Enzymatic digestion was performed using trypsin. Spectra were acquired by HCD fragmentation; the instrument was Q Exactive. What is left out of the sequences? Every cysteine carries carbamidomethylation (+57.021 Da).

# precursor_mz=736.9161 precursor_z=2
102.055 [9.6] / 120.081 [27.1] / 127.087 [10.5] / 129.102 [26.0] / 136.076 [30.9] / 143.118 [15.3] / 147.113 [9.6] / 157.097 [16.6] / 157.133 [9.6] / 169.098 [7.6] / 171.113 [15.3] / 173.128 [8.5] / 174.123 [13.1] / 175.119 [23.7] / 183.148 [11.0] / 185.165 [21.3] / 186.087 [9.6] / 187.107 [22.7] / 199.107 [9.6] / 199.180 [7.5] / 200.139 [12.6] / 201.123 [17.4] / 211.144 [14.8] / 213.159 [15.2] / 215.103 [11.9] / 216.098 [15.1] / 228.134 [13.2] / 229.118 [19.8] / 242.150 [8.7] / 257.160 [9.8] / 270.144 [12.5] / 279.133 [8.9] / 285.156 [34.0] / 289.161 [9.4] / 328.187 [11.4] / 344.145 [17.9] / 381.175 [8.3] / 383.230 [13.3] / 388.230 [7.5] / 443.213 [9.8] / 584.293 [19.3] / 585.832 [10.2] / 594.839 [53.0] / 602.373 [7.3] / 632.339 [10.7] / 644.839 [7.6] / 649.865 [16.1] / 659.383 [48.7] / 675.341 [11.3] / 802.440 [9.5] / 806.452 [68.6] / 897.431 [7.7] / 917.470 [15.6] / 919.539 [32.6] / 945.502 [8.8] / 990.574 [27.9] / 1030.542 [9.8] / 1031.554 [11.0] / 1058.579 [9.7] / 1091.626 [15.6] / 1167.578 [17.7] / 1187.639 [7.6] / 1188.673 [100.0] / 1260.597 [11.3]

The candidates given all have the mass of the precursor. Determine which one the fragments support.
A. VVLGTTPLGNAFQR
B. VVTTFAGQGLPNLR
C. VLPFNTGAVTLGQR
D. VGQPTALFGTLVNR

Candidate D, VGQPTALFGTLVNR.

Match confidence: high
Marked peaks: 175.119 is y1 +R, 289.161 is y2 +N, 388.230 is y3 +V, 659.383 is y6 +GTL, 806.452 is y7 +F, 919.539 is y8 +L, 990.574 is y9 +A, 1091.626 is y10 +T, 1188.673 is y11 +P, 594.839 is y11²⁺, 157.097 is b2 +VG, 285.156 is b3 +Q, 585.832 is y11-H2O²⁺, 649.865 is y12-H2O²⁺, 129.102 is a2, 257.160 is a3, 171.113 is int(PT-CO), 185.165 is int(LV-CO), 186.087 is int(GQ), 199.107 is int(PT), 213.159 is int(LV), 270.144 is int(PTA), 383.230 is int(PTAL), 120.081 is imm. F